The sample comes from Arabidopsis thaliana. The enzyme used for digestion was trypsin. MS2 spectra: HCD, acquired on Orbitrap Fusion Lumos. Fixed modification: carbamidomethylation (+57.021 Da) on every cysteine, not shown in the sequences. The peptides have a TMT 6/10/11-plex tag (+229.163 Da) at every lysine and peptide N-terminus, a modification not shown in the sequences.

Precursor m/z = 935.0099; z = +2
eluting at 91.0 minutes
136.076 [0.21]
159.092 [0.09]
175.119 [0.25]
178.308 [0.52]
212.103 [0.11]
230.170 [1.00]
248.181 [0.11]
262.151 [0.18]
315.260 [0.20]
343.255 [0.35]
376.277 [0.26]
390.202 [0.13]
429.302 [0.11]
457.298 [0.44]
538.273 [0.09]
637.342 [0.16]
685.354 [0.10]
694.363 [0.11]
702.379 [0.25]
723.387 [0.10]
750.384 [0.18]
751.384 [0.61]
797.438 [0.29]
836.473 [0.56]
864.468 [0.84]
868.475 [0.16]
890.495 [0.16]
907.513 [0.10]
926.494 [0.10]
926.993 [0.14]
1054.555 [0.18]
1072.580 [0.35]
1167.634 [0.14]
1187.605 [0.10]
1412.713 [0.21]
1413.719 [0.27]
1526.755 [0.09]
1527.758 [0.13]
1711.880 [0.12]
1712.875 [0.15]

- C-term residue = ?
  Arginine [R].

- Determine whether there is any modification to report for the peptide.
  Nope.

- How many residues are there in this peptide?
  A total of 14 residues.

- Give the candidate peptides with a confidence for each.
  LNPQDAWLPITESR
Estimated confidence: firm

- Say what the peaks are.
  159.092 → immonium W
175.119 → y1+
230.170 → intact tag
262.151 → y2+
315.260 → a1+
343.255 → b1+
429.302 → a2+
457.298 → b2+
685.354 → y6-NH3+
702.379 → y6+
797.438 → b5+
868.475 → b6+
926.494 → precursor-NH3++
926.993 → precursor-NH3++ 13C
1054.555 → b7+
1072.580 → y9+
1167.634 → b8+
1187.605 → y10+
1412.713 → y12+
1413.719 → y12+ 13C
1526.755 → y13+
1527.758 → y13+ 13C

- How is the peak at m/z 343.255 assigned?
  The ion observed at m/z 343.255 is b1+. It represents the first residue (L), charge 1+.

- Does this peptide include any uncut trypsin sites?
  Missed sites: 0.